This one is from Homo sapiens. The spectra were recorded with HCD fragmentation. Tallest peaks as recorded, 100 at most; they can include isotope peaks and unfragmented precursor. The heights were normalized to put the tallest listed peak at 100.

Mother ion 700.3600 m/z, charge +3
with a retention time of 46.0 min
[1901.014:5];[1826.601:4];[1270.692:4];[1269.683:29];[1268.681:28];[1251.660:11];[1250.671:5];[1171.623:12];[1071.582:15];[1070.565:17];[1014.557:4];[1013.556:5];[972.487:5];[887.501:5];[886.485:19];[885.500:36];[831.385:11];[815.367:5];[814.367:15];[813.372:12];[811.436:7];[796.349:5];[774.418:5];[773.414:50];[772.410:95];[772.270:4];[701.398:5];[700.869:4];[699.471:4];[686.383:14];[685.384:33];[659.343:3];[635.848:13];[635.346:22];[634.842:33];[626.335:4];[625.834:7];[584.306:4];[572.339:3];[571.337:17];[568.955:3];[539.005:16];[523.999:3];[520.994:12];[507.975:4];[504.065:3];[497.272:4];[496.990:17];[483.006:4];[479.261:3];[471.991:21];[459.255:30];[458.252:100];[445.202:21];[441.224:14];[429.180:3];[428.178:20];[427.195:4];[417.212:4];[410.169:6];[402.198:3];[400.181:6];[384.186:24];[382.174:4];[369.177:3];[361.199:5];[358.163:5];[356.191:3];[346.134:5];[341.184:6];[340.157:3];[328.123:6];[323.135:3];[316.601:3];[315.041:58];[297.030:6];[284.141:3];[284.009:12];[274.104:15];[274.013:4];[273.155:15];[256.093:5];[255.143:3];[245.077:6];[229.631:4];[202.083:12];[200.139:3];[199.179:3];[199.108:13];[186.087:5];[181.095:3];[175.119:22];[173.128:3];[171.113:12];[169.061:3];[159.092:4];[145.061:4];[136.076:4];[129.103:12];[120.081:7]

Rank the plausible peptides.
GSSNVGDTLPTGQLSNIPWR
Assignment confidence: 99%

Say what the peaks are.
{"145.061": "b2", "159.092": "imm W", "171.113": "internal PT-CO", "175.119": "y1", "181.095": "internal PT-H2O", "186.087": "internal GQ", "199.108": "internal PT", "202.083": "internal SN", "229.631": "y3^2+", "256.093": "internal GDT-H2O", "274.104": "internal GDT", "284.141": "internal PW", "328.123": "b4-H2O", "346.134": "b4", "361.199": "y2", "384.186": "internal PTGQ", "417.212": "a5", "427.195": "b5-H2O", "428.178": "b5-NH3", "429.180": "b5-NH3 13C", "441.224": "y3-NH3", "445.202": "b5", "458.252": "y3", "459.255": "y3 13C", "497.272": "internal PTGQL", "571.337": "y4", "572.339": "y4 13C", "584.306": "internal PTGQLS", "625.834": "y11-H2O^2+", "626.335": "y11-H2O^2+ 13C", "634.842": "y11^2+", "635.346": "y11^2+ 13C", "635.848": "y11^2+ 13C2", "685.384": "y5", "686.383": "y5 13C", "772.410": "y6", "773.414": "y6 13C", "774.418": "y6 13C2", "813.372": "b9-H2O", "814.367": "b9-NH3", "815.367": "b9-NH3 13C", "831.385": "b9", "885.500": "y7", "1013.556": "y8", "1014.557": "y8 13C", "1070.565": "y9", "1171.623": "y10", "1250.671": "y11-H2O", "1251.660": "y11-NH3", "1268.681": "y11", "1269.683": "y11 13C", "1270.692": "y11 13C2"}

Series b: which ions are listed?
b2, b4, b5 and b9.